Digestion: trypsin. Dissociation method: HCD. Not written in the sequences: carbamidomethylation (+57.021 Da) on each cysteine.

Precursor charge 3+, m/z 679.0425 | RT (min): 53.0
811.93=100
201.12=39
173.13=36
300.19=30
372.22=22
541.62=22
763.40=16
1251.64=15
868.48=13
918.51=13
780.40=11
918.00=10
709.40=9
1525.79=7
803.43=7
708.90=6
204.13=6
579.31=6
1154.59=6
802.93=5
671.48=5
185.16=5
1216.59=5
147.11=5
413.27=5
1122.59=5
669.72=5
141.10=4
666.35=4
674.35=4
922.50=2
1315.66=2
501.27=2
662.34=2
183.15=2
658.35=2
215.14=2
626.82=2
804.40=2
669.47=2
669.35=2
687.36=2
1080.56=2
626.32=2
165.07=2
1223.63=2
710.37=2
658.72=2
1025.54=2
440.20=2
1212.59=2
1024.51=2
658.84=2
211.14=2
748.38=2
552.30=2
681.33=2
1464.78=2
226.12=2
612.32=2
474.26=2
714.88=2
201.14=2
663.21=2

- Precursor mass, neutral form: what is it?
  Using (m/z − 1.00728) × 3, the mass is 2034.106 Da.

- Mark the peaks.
  y(1) +K 147.11, y(2) +G 204.13, y(4) +PA 372.22, y(5) +E 501.27, y(12) 1216.59, y(13) +V 1315.66, y(14)++ +I 714.88, y(15) +P 1525.79, y(15)++ 763.40, y(16)++ +P 811.93, y(17)++ +L 868.48, y(17)+++ 579.31, y(18)++ +V 918.00, b(2) +TV 201.12, b(3) +V 300.19, b(4) +L 413.27, y(16)-H2O++ 802.93, y(16)-NH3++ 803.43, a(2) 173.13, int LP-CO 183.15, int LP 211.14, int PAG 226.12, y(18)++ isotope 918.51

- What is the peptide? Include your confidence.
  TVVLPPIVASRGQSEEPAGK (0.99)